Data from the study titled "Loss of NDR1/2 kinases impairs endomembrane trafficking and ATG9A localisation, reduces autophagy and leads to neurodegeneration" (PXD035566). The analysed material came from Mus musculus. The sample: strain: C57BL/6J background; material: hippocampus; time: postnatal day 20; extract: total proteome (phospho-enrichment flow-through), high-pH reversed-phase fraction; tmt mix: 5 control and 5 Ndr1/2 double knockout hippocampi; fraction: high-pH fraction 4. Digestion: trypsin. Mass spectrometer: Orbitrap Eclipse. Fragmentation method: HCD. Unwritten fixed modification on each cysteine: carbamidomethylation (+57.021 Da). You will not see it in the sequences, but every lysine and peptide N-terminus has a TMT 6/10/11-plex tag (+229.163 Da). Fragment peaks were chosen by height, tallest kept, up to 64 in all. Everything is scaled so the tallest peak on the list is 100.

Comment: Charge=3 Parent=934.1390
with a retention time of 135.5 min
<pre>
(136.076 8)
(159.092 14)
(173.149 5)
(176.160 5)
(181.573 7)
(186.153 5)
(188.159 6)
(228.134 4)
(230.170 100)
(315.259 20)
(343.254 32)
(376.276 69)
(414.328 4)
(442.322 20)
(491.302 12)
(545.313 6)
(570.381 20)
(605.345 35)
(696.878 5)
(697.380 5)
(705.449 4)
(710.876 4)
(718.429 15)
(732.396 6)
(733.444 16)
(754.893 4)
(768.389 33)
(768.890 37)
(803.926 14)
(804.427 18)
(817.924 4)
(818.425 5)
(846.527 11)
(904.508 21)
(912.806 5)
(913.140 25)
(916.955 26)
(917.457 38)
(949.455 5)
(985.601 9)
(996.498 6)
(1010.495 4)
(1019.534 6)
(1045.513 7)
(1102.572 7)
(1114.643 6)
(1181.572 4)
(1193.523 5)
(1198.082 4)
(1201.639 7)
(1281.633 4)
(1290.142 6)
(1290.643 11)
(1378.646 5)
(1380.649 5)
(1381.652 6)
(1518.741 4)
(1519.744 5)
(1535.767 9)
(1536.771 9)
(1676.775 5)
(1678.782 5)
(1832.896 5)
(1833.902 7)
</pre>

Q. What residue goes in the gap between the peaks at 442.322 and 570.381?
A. They sit 128.059 apart, and that matches glutamine (Q) (residue mass 128.059).

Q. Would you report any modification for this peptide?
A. Yes. To be listed: oxidation on M12.

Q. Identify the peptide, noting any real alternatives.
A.
1) LVQYLRECEDVM(ox)DWINDK | 99%

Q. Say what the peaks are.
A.
ion	m/z
immonium Y	136.076
immonium W	159.092
internal VQ	228.134
cleaved tag	230.170
a1	315.259
b1	343.254
y1	376.276
a2	414.328
b2	442.322
y2	491.302
b3	570.381
y3	605.345
a4	705.449
b9^2	710.876
y4	718.429
b4	733.444
b10^2	768.389
b10^2 iso1	768.890
b11^2	817.924
b11^2 iso1	818.425
b5	846.527
y5	904.508
p-CH4SO^3	912.806
b6-NH3	985.601
y6	1019.534
y7-CH4SO	1102.572
b7-NH3	1114.643
y8-CH4SO	1201.639
b10-NH3	1518.741
b10-NH3 iso1	1519.744
b10	1535.767
b10 iso1	1536.771
b13-CH4SO	1832.896
b13-CH4SO iso1	1833.902

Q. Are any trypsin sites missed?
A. The number of missed sites is 1: after R6.

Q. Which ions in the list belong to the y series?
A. y1, y2, y3, y4, y5 and y6.

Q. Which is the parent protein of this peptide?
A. Spectrin alpha chain, non-erythrocytic 1 (Sptan1, P16546), residues 151 to 168.

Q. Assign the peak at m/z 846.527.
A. m/z 846.527 represents b5, namely the first 5 residues (LVQYL), charge 1+.